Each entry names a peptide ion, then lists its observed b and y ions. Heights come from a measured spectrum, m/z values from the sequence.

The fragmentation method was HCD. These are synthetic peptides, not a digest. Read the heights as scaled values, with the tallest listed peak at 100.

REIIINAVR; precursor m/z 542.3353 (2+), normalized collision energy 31
- (175.119;100) y_1
- (286.151;14) b_2
- (370.227;16) b_6^2
- (405.745;9) b_7^2
- (512.319;21) b_4
- (572.352;10) y_5
- (625.403;24) b_5
- (685.436;27) y_6
- (739.446;38) b_6
- (798.520;50) y_7
- (810.483;60) b_7
- (909.552;55) b_8
- (927.562;66) y_8

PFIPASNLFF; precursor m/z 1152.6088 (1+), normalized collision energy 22
- (245.128;3) b_2
- (358.213;4) b_3
- (455.265;3) b_4
- (526.302;8) b_5
- (613.334;8) b_6
- (727.377;12) b_7
- (795.404;100) y_7
- (840.461;36) b_8
- (908.488;12) y_8
- (987.530;30) b_9

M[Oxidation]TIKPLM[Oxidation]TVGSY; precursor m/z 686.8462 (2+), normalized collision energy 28
- (182.081;100) y_1
- (249.090;43) b_2
- (269.113;55) y_2
- (326.135;31) y_3
- (362.174;31) b_3
- (424.224;21) b_7^2
- (425.203;13) y_4
- (474.748;45) b_8^2
- (490.269;7) b_4
- (506.263;7) y_9^2
- (524.282;5) b_9^2
- (526.251;15) y_5
- (552.793;8) b_10^2
- (587.322;18) b_5
- (596.309;7) b_11^2
- (613.328;14) y_11^2
- (700.406;15) b_6
- (847.442;20) b_7
- (883.423;8) y_8
- (948.489;27) b_8
- (1011.518;14) y_9
- (1047.558;29) b_9
- (1104.579;13) b_10
- (1124.602;6) y_10

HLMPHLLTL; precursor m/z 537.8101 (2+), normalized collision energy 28
- (132.102;3) y_1
- (233.150;17) y_2
- (251.150;21) b_2
- (308.655;65) b_5^2
- (346.234;4) y_3
- (365.197;100) b_6^2
- (382.191;7) b_3
- (421.739;47) b_7^2
- (472.263;27) b_8^2
- (479.243;4) b_4
- (596.377;4) y_5
- (616.302;29) b_5
- (693.429;7) y_6
- (729.386;14) b_6
- (824.470;9) y_7
- (842.471;9) b_7
- (937.554;4) y_8